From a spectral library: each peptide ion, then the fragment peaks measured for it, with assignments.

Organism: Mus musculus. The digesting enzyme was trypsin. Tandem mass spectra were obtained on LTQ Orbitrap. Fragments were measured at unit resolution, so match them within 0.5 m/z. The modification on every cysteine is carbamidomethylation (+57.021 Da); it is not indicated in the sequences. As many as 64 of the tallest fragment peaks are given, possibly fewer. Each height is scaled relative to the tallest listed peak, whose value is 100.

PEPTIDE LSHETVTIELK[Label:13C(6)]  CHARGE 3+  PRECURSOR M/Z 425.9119
187.0 11
221.0 13
249.1 11
254.7 7 y4²⁺
266.3 16 y2
294.9 6
296.4 9
298.2 10
305.4 49 y5²⁺
311.4 16
312.2 12
320.3 59
325.5 36
334.3 23 b6²⁺
339.4 43
340.6 9
345.7 5
353.6 12
366.6 13
369.0 11
370.8 11
375.9 16 b7-H2O²⁺
377.4 11
382.0 5
384.8 9 b7²⁺
394.7 14
395.4 22 y3
396.6 5 y3+i
400.7 7
404.4 21
405.4 9
407.4 11
408.3 20
409.6 6
411.8 54
414.1 36
415.0 12
416.6 38
417.6 37
419.9 8
447.2 6
469.7 9
490.4 8 y4-H2O
496.8 46
497.5 9
505.7 14 b9²⁺
508.3 43 y4
509.2 6 y4+i
536.3 12
540.5 7
552.0 28
554.2 25
560.9 39
568.3 13 b5
569.6 5
573.3 13
582.4 15
603.3 22
609.3 100 y5
610.5 16 y5+i
622.2 6
667.4 17 b6
668.4 6 b6+i
737.5 6
Probability: 99%

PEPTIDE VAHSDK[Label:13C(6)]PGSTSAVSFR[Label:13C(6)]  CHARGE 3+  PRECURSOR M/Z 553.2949
308.2 3 b3
414.1 3
415.4 5 y3
434.1 2
450.7 2
466.7 2
476.1 3
478.6 2
480.6 3
481.4 2
484.8 9 b10-H2O²⁺
490.8 46 y14-H2O³⁺
496.8 100 y14³⁺
498.2 2
499.3 2
501.8 2
504.3 2
507.0 2
507.8 4 y10²⁺
508.6 5
510.0 2
511.0 4
514.4 12 y4
516.0 4
516.9 22
517.6 2
520.4 11 y15³⁺
523.3 2
524.0 2
526.1 2
527.5 2
528.6 4
529.5 3
530.6 2
531.6 2
533.2 2
534.2 3
535.5 13
536.6 3
537.5 6 b11²⁺
538.6 4
541.2 23
541.8 22
542.6 5
543.8 13
544.7 6
545.7 2
571.9 2
573.1 3 b12²⁺
575.0 4 y11²⁺
585.4 2 y5
586.2 2
586.9 1
632.4 4 y12²⁺
639.3 2
643.5 1
666.9 4
672.5 5 y6
676.0 28 y13²⁺
695.6 2
735.4 3
744.6 10 y14²⁺
773.5 2
1014.7 3 y10
Probability: 99%

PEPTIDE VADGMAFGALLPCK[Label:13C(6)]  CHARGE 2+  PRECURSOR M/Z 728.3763
313.2 11 y2
355.4 9
389.2 15
392.1 15 y3-H2O
409.4 10
410.3 72 y3
468.4 11
469.3 10
502.5 12
523.4 41 y4
568.2 21
595.5 9
596.5 14
603.4 18
614.2 13
636.5 9 y5
641.6 14
646.1 8
655.6 11
656.5 11
678.9 8 y13²⁺
683.2 24
684.6 23
685.5 18
692.3 16 b7
696.4 9
706.3 29
707.3 24
708.2 8
709.8 22
710.5 33
711.3 22
712.6 12
713.4 25
716.6 12
719.3 78 parent-H2O²⁺
720.2 16
759.4 10
764.4 19 y7
773.6 37
852.9 13
858.2 9
874.5 8
879.7 9
888.6 30
911.5 11 y8
915.5 8 b10-H2O
918.5 9
933.3 54 b10
965.6 14
966.8 11
982.7 12 y9
986.9 9
987.6 28
988.6 12
1028.7 11
1045.8 12
1046.5 100 b11
1049.6 8
1070.5 8
1079.0 8
1134.8 10
1303.7 13 b13
1321.9 8
Probability: 99%

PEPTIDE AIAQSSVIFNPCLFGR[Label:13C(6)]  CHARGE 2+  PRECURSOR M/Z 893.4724
277.8 5
385.3 8 y3
390.2 5
445.0 4
537.1 8
587.3 6
614.8 5 y10²⁺
621.2 7
622.5 6
636.3 14
639.3 21 b7-H2O
642.6 4
646.6 7
657.4 21 b7
699.3 5
718.6 5
752.3 10
752.9 4
755.5 100 y6
765.8 8 y13²⁺
770.4 24 b8
783.5 6
789.3 5
793.1 4
797.5 4
801.6 10 y14²⁺
804.7 4
833.5 4
848.5 13
849.8 22
850.7 32
863.7 8
869.4 90 y7
871.9 8
873.5 4
874.4 20
875.5 50
876.6 16
881.2 14
883.7 8
899.6 11 b9-H2O
906.9 4
917.5 18 b9
925.7 4
985.9 4
996.4 5
1013.6 23 b10-H2O
1016.0 16
1016.7 64 y8
1021.1 4
1031.6 30 b10
1129.6 75 y9
1149.7 27
1150.5 4
1227.4 5
1228.7 21 y10
1248.7 6
1315.9 6
1401.7 11 b13
1402.9 9
1530.3 8
1531.5 6
1548.5 12
1606.0 6 b15
Probability: 99%

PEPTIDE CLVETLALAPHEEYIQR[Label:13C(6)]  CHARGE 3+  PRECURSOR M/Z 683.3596
229.2 2
246.2 9 a2
274.0 8 b2
373.1 13 b3
374.2 2 b3+i
490.8 18 y7²⁺
495.7 2
502.1 3 b4
510.0 2
527.3 3
530.9 2
539.2 23 y8²⁺
539.9 6
567.4 2
574.9 42 y9²⁺
585.1 4
631.2 12 y10²⁺
631.9 6
640.2 20
647.7 2
657.0 2
665.4 4
666.6 25 y11²⁺
667.4 14
668.9 10
671.5 14
674.1 3
674.8 2
698.2 3 b6-H2O
699.3 2 b6-H2O+i
714.3 2 y5
723.3 13 y12²⁺ or b13-H2O²⁺
724.0 6
769.1 5
774.1 28 y13²⁺
774.9 2
787.1 4
829.3 5
830.0 6
836.3 2
837.4 3
838.6 67 y14²⁺
839.3 5
843.3 3 y6
844.2 2 y6+i
857.2 2
879.0 6
880.0 2
882.3 6
883.3 3
887.3 8
888.1 100 y15²⁺
888.9 8
889.8 2
892.7 2
900.2 5
901.3 2
923.5 2
953.3 3
954.4 2
1077.3 15 y8
1078.4 5 y8+i
1148.4 5 y9
1149.4 2 y9+i
Probability: 99%

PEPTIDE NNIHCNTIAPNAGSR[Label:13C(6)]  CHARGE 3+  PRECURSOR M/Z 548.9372
284.2 13
304.2 51 y6²⁺
339.8 25 y7²⁺
396.4 10 y4 or y8²⁺
411.1 16
419.1 14
427.7 16 b7²⁺
461.2 9 b4-H2O
462.0 11
463.3 9
466.7 25
470.3 20
475.3 50 b8-H2O²⁺
476.0 42
477.2 26
484.2 53 b8²⁺
485.0 10
494.9 9
502.0 10
503.0 13
504.3 11
506.3 14
510.8 57
511.5 71
512.6 38
513.5 62
516.7 9
519.9 63 b9²⁺
524.6 24
525.9 11
527.0 15
529.0 13
530.2 14
531.3 26
532.9 17
534.1 21
534.9 24
535.6 16
536.4 20
537.1 44
538.0 10
538.6 16
539.7 57
540.6 22
542.2 24
586.8 9
596.7 11
605.9 11
606.7 14
607.4 86 y6
608.4 9 y6+i
614.3 27
615.1 21
678.4 100 y7
679.5 11 y7+i
681.3 19
682.2 9
695.4 14
708.3 29
709.1 15
791.5 12 y8
854.4 11 b7
967.5 10 b8
1038.5 13 b9
Probability: 99%